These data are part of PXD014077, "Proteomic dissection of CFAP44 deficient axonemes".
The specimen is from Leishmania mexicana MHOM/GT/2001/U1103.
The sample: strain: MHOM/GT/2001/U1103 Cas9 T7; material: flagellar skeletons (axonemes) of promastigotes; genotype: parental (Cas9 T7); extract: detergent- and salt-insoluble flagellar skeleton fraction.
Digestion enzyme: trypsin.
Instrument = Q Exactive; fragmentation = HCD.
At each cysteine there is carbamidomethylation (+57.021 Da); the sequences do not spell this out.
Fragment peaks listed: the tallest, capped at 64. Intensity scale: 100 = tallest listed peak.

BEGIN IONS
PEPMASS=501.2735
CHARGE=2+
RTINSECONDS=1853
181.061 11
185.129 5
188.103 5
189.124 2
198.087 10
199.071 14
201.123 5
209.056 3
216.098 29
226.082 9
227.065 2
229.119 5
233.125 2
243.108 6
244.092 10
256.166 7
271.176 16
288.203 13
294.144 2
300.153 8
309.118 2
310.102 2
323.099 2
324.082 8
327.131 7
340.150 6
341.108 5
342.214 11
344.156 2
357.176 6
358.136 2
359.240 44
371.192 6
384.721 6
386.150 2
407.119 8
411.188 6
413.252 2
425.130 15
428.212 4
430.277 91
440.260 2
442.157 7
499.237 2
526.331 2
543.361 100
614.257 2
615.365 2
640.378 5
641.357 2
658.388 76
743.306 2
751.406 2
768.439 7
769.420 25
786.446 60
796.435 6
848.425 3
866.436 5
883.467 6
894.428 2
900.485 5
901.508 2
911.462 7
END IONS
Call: TNQDLAALR
ID confidence: secure, 99%
Elemental formula: C41H72N14O15; Matched intensity: 83%; Backbone bonds with an ion: 7 of 8; Precursor neutral mass: 1000.532 Da; Residues whose order the peaks leave open: L8-R9
Assigned peaks: 288.203: y2; 359.240: y3; 430.277: y4; 543.361: y5; 658.388: y6; 786.446: y7; 900.485: y8; 216.098: b2; 344.156: b3; 271.176: y2-17; 342.214: y3-17; 413.252: y4-17; 526.331: y5-17; 640.378: y6-18; 641.357: y6-17; 768.439: y7-18; 769.420: y7-17; 384.721: y7-18^2+; 883.467: y8-17; 198.087: b2-18; 199.071: b2-17; 327.131: b3-17; 442.157: b4-17; 188.103: a2; 185.129: int LA; 201.123: int DL-28; 229.119: int DL; 243.108: int NQ; 244.092: int QD; 256.166: int LAA; 300.153: int DLA; 357.176: int QDL; 358.136: int NQD; 371.192: int DLAA; 428.212: int QDLA